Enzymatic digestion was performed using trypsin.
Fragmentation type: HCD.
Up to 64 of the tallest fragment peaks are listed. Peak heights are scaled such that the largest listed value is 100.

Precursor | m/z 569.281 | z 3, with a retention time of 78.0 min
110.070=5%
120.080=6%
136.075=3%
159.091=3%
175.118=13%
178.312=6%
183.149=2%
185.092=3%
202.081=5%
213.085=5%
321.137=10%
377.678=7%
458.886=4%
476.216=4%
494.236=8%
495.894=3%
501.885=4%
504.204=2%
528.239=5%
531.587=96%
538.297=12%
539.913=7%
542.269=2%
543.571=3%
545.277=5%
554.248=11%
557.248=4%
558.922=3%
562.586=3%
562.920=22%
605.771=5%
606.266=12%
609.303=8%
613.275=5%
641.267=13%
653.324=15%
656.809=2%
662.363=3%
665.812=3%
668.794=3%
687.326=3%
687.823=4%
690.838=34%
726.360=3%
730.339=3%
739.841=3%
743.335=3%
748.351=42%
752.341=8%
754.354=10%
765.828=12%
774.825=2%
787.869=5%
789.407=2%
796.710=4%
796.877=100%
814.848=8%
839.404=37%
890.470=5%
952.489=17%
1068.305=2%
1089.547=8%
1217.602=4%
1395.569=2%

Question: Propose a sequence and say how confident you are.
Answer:
1) IPDYGAHIWDYLSR (confidence 99%)

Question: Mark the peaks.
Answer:
immonium H	110.070
immonium Y	136.075
immonium W	159.091
y1	175.118
a2	183.149
PD-CO internal	185.092
PD internal	213.085
b7 2+	377.678
PDYGA internal	504.204
y13 3+	531.587
y4	538.297
y8 2+	545.277
y10 2+	609.303
PDYGAH internal	641.267
y5	653.324
y11 2+	690.838
a7	726.360
y12-NH3 2+	739.841
y12 2+	748.351
b7	754.354
y13-H2O 2+	787.869
y13 2+	796.877
y6	839.404
y7	952.489
y8	1089.547
y10	1217.602